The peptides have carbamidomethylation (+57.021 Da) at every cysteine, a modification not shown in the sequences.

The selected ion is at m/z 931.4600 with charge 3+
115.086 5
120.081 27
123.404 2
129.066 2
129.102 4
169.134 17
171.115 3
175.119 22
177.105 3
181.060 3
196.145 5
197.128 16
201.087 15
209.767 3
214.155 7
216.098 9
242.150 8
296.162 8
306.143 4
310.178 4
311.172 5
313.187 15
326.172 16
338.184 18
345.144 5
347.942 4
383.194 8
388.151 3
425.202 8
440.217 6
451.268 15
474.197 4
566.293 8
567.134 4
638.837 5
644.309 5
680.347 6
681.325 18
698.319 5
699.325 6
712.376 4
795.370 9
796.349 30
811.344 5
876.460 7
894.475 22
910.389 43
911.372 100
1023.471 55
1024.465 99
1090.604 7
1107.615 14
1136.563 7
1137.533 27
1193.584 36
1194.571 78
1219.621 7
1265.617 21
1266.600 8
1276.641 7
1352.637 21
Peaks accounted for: 175.119 = y1 +R; 338.184 = y2 +Y; 451.268 = y3 +L; 566.293 = y4 +D; 681.325 = y5 +N[Deamidated]; 796.349 = y6 +D; 911.372 = y7 +D; 1024.465 = y8 +I; 1137.533 = y9 +L; 1194.571 = y10 +G; 1265.617 = y11 +A; 1352.637 = y12 +S; 242.150 = b2 +QL; 313.187 = b3 +A; 1107.615 = b10; 296.162 = b3-NH3; 425.202 = b4-NH3; 894.475 = b8-NH3; 1090.604 = b10-NH3; 1219.621 = b11-NH3; 1276.641 = b12-NH3; 638.837 = b12-NH3++; 712.376 = b13-NH3++; 876.460 = b17-NH3++; 214.155 = a2; 129.066 = int(AG); 169.134 = int(PV-CO); 171.115 = int(GL); 197.128 = int(PV); 201.087 = int(AE); 216.098 = int(SAG); 306.143 = int(FSA); 311.172 = int(NPV); 326.172 = int(PVE); 383.194 = int(PVEG); 440.217 = int(NPVE); 120.081 = imm F
Call: QLAELNKNPVEGFSAGLIDDN[Deamidated]DLYR
Posterior probability: 99%
Molecular formula: C122H190N32O43 | Theoretical neutral mass: 2791.3665 Da | Mass error: -3.0 ppm | Explained intensity: 75% | Cleavages seen: 15 of 24 | Species: Homo sapiens | Neutral mass: 2791.358 Da

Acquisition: organism=Homo sapiens. Digestion was done with trypsin. Fragment ions were generated by HCD.